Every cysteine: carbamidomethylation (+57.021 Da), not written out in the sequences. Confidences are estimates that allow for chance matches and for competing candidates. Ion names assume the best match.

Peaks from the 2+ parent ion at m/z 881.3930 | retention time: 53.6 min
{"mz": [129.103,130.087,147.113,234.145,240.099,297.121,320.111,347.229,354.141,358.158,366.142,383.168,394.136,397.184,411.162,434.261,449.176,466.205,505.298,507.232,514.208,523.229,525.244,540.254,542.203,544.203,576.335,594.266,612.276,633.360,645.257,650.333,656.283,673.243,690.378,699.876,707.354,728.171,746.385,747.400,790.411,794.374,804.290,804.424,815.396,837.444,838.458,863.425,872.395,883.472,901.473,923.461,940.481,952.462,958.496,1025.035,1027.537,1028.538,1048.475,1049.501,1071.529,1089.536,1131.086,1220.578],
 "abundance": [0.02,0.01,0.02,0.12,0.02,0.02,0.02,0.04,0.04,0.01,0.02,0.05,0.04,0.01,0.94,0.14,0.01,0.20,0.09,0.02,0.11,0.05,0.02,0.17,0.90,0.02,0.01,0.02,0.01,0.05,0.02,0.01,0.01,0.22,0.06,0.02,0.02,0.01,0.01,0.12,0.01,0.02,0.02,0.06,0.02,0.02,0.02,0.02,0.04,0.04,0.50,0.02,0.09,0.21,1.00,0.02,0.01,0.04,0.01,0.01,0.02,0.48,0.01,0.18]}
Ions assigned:
y1 +K	147.113
y2 +S	234.145
y3 +L	347.229
y4 +S	434.261
y5 +A	505.298
y6 +A	576.335
y7 +G	633.360
y8 +G	690.378
y9 +G	747.400
y10 +G	804.424
y11 +P	901.473
y12 +G	958.496
y13 +M	1089.536
y14 +M	1220.578
b2 +[Gln->pyro-Glu]-QQ	240.099
b3 +G	297.121
b4 +G	354.141
b5 +G	411.162
b6 +M	542.203
b7 +M	673.243
b8 +M	804.290
y1-H2O	129.103
y1-NH3	130.087
y11-H2O	883.472
y12-H2O	940.481
y13-H2O	1071.529
b5-NH3	394.136
a5	383.168
a6	514.208
int GMM	320.111
int PGGGGA	397.184
Match: [Gln->pyro-Glu]-QQGGGMMMGPGGGGAASLSK (prob. 99%)
Modified residues: cyclisation to pyroglutamate on the N-terminus
Molecular formula: C70H116N22O25S3
Error: +4.0 ppm
Share of listed intensity explained: 83%
Bonds covered: 18 of 19
From protein: AT-rich interactive domain-containing protein 1B (ARID1B, Q8NFD5)
Protein's organism: Homo sapiens
Stretches of unproven order: Q1-Q2

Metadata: The sample was prepared from Homo sapiens. Recorded for this sample: strain: U2OS; treatment: hydroxyurea; time: 2 h; extract: His10-SUMO-2 conjugate purification (denaturing). The protease here was trypsin. Fragmentation was carried out by HCD.